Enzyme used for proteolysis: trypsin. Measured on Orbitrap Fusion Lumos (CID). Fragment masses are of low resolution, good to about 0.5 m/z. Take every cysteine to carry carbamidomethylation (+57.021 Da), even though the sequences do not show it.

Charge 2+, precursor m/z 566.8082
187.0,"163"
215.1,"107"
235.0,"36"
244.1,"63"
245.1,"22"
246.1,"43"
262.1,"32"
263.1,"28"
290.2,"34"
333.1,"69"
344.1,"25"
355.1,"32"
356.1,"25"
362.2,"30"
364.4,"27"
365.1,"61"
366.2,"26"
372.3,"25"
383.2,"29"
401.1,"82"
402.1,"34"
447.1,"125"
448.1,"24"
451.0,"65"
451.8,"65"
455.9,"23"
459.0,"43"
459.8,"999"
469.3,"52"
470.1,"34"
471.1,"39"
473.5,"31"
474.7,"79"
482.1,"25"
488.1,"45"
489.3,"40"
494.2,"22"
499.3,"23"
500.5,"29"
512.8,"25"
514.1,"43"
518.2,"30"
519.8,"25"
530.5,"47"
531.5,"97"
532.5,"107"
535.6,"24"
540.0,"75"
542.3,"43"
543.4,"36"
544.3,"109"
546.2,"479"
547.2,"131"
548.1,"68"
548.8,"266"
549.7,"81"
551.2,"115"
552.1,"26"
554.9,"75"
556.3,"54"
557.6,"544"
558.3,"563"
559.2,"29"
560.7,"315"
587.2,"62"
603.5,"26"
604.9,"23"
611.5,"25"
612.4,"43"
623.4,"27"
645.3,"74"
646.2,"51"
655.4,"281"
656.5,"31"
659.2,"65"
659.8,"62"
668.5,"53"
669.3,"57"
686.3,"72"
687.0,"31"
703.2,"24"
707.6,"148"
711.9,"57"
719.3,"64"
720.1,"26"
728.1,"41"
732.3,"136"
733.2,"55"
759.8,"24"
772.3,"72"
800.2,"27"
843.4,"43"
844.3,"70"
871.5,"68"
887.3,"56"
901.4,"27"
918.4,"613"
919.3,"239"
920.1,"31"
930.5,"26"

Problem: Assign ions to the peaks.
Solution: 246.1 is y2 +AR | 333.1 is y3 +S | 447.1 is y4 +N | 546.2 is y5 +V | 645.3 is y6 +V | 732.3 is y7 +S | 918.4 is y8 +W | 459.8 is y8(2+) | 215.1 is b2 +TI | 401.1 is b3 +W | 488.1 is b4 +S | 587.2 is b5 +V | 686.3 is b6 +V | 887.3 is b8 +NS | 901.4 is y8-17 | 383.2 is b3-18 | 187.0 is a2 | 557.6 is precursor-18(2+) | 448.1 is y4+i | 547.2 is y5+i | 733.2 is y7+i | 919.3 is y8+i

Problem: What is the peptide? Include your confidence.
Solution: TIWSVVNSAR
Est. probability: 0.99

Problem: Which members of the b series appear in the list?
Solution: b2, b3, b4, b5, b6 and b8.